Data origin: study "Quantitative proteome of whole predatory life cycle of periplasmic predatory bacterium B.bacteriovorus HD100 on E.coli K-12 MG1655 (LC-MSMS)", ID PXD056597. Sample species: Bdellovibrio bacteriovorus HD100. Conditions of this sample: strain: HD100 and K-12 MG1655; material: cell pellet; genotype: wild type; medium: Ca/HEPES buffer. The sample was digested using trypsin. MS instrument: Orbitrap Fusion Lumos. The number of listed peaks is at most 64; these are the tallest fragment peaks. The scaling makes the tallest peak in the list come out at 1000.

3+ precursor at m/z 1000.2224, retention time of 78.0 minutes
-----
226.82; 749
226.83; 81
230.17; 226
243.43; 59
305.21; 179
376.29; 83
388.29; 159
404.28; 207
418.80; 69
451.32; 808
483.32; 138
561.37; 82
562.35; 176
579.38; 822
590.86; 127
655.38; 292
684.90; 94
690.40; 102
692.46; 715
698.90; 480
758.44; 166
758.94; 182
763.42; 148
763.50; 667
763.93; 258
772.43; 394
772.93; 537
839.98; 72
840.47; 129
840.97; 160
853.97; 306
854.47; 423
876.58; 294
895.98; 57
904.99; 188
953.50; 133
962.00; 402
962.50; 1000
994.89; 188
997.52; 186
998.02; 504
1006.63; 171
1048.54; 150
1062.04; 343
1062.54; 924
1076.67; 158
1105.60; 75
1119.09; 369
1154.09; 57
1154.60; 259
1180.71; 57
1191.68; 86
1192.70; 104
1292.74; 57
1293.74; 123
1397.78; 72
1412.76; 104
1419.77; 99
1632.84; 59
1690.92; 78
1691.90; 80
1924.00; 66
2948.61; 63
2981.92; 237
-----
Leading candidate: [+304.2071]-VK[+304.2071]ESQESFYTDAELALQK[+304.2071]
Confidence: 99%
Other contenders: none
Modified residues: a TMTpro tag on the N-terminus, a TMTpro tag on K2 and a TMTpro tag on K18; Chemical formula: C116[13C]21H219N25[15N]6O42; Calculated monoisotopic mass: 2997.6481 Da; Matched intensity: 55%; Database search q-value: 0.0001; Species: Bdellovibrio bacteriovorus; Stretches of unproven order: S4-Q5
Peak identities:
- y2, 579.38
- y1, 451.32
- y3, 692.46
- y4, 763.50
- b8^2 isotope, 772.93
- b7^2, 698.90
- b9^2 isotope, 854.47
- b11^2, 962.00
- b8^2, 772.43
- b13^2, 1062.04
- b9^2, 853.97
- y5, 876.58
- b6^2, 655.38
- b8-H2O^2 isotope, 763.93
- b1, 404.28
- b12^2, 997.52
- tag ion, 305.21
- y2-NH3, 562.35
- y7, 1076.67
- b8-H2O^2, 763.42
- b3^2, 483.32
- b5^2, 590.86
- y8 isotope, 1192.70
- y8, 1191.68
- a1, 376.29
- y2-H2O, 561.37
- b2^2, 418.80
- b5, 1180.71
- b15^2, 1154.09
- b10-NH3^2, 895.98
- y9, 1292.74